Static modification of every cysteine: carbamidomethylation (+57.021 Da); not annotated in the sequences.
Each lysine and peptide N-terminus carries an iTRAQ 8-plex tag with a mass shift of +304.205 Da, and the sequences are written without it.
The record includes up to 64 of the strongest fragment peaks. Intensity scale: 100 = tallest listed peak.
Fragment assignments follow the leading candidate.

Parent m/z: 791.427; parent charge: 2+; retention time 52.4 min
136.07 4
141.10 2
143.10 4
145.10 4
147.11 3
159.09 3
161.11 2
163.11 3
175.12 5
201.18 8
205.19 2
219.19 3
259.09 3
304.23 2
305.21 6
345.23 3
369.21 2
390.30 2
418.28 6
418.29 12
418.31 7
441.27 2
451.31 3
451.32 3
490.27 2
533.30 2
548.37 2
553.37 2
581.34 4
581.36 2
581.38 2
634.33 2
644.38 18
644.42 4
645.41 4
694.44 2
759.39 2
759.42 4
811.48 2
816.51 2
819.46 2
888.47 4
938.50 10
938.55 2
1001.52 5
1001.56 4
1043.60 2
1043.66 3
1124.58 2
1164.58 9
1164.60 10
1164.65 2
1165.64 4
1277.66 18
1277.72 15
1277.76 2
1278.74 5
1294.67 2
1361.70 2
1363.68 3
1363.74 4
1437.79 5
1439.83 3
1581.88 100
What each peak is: 175.12: y1+ +R | 345.23: y3+ +GL | 644.38: y5+ +WI | 759.42: y6+ +D | 888.47: y7+ +E | 1001.56: y8+ +I | 1164.60: y9+ +Y | 418.29: b1+ +L | 581.36: b2+ +Y | 694.44: b3+ +I | 938.50: b5+ +ED | 1124.58: b6+ +W | 1294.67: b8+ +IG | 441.27: y4-NH3+ | 390.30: a1+ | 553.37: a2+ | 1581.88: precursor+ | 136.07: imm. Y | 305.21: intact tag
Interpretation: LYIEDWIGLR
Confidence in the match: confident
Lower-ranked matches: none
Modified residues: only the fixed ones; Chemical formula: C68[13C]7H116N17[15N]O19; Monoisotopic mass: 1580.8869 Da; Share of listed intensity explained: 53%; Backbone bonds with an ion: 9 of 9; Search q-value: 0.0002

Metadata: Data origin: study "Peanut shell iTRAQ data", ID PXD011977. Source organism: Arachis hypogaea. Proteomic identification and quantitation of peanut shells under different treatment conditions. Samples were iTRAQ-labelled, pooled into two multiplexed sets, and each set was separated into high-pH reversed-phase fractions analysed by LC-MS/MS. Sample details: run type: fraction series; material: shell; extract: high-pH reversed-phase peptide fraction; itraq channels: mixed treatment conditions. The peptides result from digestion with trypsin. Instrument = TripleTOF 5600.